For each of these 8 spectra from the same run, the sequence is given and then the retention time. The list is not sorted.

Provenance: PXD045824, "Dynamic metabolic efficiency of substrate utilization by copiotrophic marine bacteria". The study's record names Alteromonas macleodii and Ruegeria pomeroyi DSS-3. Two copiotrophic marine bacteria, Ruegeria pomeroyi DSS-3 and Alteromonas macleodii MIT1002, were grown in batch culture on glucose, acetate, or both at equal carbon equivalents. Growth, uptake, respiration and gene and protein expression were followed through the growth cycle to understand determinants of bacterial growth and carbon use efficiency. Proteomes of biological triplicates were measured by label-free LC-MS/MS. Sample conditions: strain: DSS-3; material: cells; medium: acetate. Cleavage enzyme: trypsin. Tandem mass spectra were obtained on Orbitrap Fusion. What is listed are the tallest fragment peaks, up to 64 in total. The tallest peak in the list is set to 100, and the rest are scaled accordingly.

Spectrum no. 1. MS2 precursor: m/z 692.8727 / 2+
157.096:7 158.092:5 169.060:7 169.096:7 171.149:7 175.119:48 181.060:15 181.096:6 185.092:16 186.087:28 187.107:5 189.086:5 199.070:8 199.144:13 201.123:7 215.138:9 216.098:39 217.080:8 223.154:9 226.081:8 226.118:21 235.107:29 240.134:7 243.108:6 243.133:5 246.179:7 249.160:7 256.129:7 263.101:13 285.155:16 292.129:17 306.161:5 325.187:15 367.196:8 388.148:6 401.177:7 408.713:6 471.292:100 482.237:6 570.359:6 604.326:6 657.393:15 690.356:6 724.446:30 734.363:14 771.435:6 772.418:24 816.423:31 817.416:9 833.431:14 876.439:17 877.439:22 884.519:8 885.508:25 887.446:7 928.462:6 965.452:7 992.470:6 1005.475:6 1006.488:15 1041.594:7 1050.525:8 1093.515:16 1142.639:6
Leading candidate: SQQGVIN(deam)SVPQVK
Conf.: near certain
Alternatives: none close
Fragment ions:
471.292  y4
216.098  b2
885.508  y8
772.418  y7
285.155  internal-QGV
325.187  internal-VPQ
657.393  y6
199.070  b2-NH3
1041.594  y10
401.177  b4
246.179  y2
482.237  b5-H2O
570.359  y5
Recorded at 65.5 min

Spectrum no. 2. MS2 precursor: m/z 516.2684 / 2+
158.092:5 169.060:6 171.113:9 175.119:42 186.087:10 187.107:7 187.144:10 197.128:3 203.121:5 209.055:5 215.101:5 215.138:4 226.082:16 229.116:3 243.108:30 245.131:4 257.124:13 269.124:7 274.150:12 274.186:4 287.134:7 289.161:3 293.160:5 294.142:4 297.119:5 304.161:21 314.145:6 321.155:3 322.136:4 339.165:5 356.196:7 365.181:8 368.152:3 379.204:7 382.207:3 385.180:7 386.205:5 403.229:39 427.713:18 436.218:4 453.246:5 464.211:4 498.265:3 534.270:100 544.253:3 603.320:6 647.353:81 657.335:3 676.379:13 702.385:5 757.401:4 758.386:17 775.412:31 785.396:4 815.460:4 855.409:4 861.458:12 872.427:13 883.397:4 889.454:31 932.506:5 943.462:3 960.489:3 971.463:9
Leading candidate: AANQLMVER
Conf.: near certain
Alternatives: none close
Fragment ions:
534.270  y4
647.353  y5
175.119  y1
403.229  y3
889.454  y7
775.412  y6
243.108  internal-NQ
304.161  y2
758.386  y6-NH3
872.427  y7-NH3
257.124  b3
186.087  internal-AN
379.204  y6-H2O 2+
287.134  y2-NH3
385.180  b4
314.145  internal-ANQ
386.205  y3-NH3
158.092  y1-NH3
757.401  y6-H2O
245.131  internal-LM
498.265  b5
960.489  y8
943.462  y8-NH3
368.152  b4-NH3
229.116  internal-VE
Recorded at 54.4 min

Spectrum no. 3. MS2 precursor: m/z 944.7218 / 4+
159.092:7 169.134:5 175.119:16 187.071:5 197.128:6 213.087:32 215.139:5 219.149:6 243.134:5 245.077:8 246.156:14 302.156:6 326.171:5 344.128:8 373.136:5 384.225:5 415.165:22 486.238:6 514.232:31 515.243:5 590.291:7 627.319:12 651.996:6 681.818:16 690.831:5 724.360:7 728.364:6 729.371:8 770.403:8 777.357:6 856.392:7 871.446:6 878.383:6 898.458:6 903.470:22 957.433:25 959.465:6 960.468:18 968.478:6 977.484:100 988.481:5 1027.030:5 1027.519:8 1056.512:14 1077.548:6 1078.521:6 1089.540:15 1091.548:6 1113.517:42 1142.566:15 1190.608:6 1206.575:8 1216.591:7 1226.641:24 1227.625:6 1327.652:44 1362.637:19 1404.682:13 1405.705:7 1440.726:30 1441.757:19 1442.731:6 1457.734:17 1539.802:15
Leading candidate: DEQPGHITVTGSGTIETVPDMAVITLGVTHESQEAR
Conf.: very likely
Alternatives: none close
Fragment ions:
977.484  b9
1327.652  y12
1113.517  y10
213.087  internal-PD
514.232  internal-PDMAV
1440.726  y13
957.433  y8
415.165  internal-PDMA
1362.637  b14-H2O
960.468  b19 2+
175.119  y1
681.818  b14-H2O 2+
1539.802  y14
246.156  y2
1056.512  y9
627.319  internal-PDMAVI
344.128  internal-PDM
770.403  y14 2+
245.077  b2
590.291  y5
856.392  y7
1216.591  b24-NH3 2+
871.446  y16 2+
1077.548  y20 2+
878.383  b8
1078.521  b10
197.128  internal-VP
968.478  y18-H2O 2+
302.156  internal-MAV
777.357  b7
486.238  y4-NH3
651.996  y18 3+
959.465  b9-H2O
1027.030  y19 2+
243.134  internal-IE
690.831  b14 2+
215.139  internal-IT
373.136  b3
169.134  internal-VP-CO
Recorded at 117.6 min

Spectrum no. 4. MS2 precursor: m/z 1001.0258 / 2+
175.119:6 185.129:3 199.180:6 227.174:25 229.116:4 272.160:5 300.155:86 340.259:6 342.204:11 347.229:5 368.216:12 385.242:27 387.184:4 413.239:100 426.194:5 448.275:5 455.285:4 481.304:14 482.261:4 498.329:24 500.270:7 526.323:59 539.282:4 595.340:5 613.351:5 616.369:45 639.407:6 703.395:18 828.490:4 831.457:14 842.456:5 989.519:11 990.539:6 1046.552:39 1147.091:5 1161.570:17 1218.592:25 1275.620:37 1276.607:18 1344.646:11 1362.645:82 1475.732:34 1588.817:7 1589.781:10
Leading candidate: ADIILISGGN(deam)GGTGASPATSIK
Conf.: near certain
Alternatives: none close
Fragment ions:
413.239  b4
300.155  b3
1362.645  y16
526.323  b5
616.369  y6
1046.552  y12
1275.620  y15
1475.732  y17
385.242  a4
1218.592  y14
227.174  internal-II
498.329  a5
703.395  y7
1161.570  y13
831.457  y9
989.519  y11
342.204  internal-DII
1344.646  y16-H2O
1588.817  y18
639.407  b6
199.180  internal-II-CO
340.259  internal-IIL
272.160  a3
448.275  y4
842.456  y19-H2O 2+
347.229  y3
455.285  internal-DIIL
229.116  internal-DI
Recorded at 93.7 min

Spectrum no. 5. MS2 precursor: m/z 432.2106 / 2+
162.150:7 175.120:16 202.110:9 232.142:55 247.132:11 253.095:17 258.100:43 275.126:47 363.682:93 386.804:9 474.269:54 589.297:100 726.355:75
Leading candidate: HHDIEGR
Conf.: near certain
Alternatives: none close
Fragment ions:
589.297  y5
363.682  y6 2+
726.355  y6
232.142  y2
474.269  y4
275.126  b2
253.095  internal-HD
175.120  y1
247.132  a2
Recorded at 29.7 min

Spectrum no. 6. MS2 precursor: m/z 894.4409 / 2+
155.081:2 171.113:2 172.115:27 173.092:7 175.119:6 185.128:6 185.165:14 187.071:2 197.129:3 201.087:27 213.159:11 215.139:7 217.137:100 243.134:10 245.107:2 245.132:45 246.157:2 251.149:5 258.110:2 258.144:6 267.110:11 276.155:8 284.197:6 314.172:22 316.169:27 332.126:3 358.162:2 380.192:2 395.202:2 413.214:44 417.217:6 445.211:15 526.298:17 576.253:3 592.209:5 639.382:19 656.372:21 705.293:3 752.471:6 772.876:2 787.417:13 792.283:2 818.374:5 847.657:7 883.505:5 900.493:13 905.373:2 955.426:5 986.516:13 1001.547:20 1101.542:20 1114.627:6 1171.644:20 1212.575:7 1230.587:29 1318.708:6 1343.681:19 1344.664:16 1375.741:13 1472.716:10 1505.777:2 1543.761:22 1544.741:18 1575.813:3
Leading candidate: MIAELEDCMILLHEK
Conf.: near certain
Alternatives: none close
Fragment ions:
217.137  a2
245.132  b2
413.214  y3
1230.587  y10
316.169  b3
201.087  internal-AE
1543.761  y13
314.172  internal-IAE
1101.542  y9
1343.681  y11
639.382  y5
526.298  y4
445.211  b4
986.516  y8
267.110  internal-HE
1472.716  y12
243.134  internal-EL
276.155  y2
173.092  internal-AE-CO
215.139  internal-EL-CO
1212.575  y10-H2O
185.128  internal-IA
258.144  y2-H2O
417.217  a4
752.471  y6
883.505  y7
251.149  internal-LH
395.202  y3-H2O
380.192  internal-LHE
905.373  b8
358.162  internal-LED
Recorded at 129.2 min

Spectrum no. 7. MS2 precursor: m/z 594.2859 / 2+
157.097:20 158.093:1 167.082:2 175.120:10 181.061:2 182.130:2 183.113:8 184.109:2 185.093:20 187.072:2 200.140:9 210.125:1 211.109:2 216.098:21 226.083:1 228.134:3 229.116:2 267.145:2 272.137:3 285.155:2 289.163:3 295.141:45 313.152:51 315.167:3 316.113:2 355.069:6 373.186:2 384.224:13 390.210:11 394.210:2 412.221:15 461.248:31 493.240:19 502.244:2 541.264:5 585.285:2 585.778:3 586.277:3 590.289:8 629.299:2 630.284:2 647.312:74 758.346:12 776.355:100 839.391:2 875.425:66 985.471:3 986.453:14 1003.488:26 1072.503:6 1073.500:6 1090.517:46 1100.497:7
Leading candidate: PSQVEGEATNR
Conf.: near certain
Alternatives: none close
Fragment ions:
776.355  y7
647.312  y6
875.425  y8
313.152  b3
1090.517  y10
295.141  b3-H2O
461.248  y4
1003.488  y9
216.098  internal-SQ
185.093  b2
157.097  a2
493.240  y9-H2O 2+
412.221  b4
986.453  y9-NH3
384.224  a4
758.346  y7-H2O
390.210  y3
175.120  y1
200.140  internal-QV-CO
590.289  y5
1073.500  y10-H2O M+1
1072.503  y10-H2O
541.264  b5
289.163  y2
315.167  internal-SQV
985.471  y9-H2O
586.277  prec-NH3 2+ M+1
272.137  y2-NH3
585.778  prec-NH3 2+
228.134  internal-QV
316.113  internal-EGE
585.285  prec-H2O 2+
630.284  y6-NH3
187.072  internal-EG
167.082  b2-H2O
629.299  y6-H2O
373.186  y3-NH3
502.244  y9 2+
394.210  b4-H2O
285.155  a3
158.093  y1-NH3
Recorded at 32.6 min

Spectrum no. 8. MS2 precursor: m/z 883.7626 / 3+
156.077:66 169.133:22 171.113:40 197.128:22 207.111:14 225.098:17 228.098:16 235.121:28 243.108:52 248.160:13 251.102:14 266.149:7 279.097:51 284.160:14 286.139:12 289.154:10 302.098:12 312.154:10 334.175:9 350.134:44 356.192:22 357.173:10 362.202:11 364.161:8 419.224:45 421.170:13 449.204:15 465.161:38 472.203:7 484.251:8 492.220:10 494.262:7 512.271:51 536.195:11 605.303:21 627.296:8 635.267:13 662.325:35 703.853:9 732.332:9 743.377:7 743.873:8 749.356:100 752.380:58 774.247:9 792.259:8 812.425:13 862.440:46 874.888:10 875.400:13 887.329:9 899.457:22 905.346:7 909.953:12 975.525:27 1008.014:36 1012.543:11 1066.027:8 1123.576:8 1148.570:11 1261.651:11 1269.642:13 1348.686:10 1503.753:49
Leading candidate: VAYDADPVSLDPHEQLSGGTLQLSH
Conf.: near certain
Alternatives: none close
Fragment ions:
156.077  y1
752.380  y14 2+
243.108  y2
512.271  internal-PVSLD
1503.753  y14
350.134  internal-AYD
171.113  b2
465.161  internal-YDAD
1008.014  y19 2+
899.457  y9
356.192  y3
605.303  internal-PHEQL
225.098  y2-H2O
449.204  b4
284.160  internal-PVS
635.267  b6
1269.642  y12
421.170  internal-AYDA
812.425  y8
302.098  internal-DAD
909.953  y17 2+
1012.543  y10
492.220  internal-PHEQ
312.154  internal-DPV
703.853  y13 2+
334.175  b3
743.873  y14-NH3 2+
364.161  internal-PHE
1123.576  y11-NH3
484.251  y4
743.377  y14-H2O 2+
266.149  internal-PVS-H2O
Recorded at 97.5 min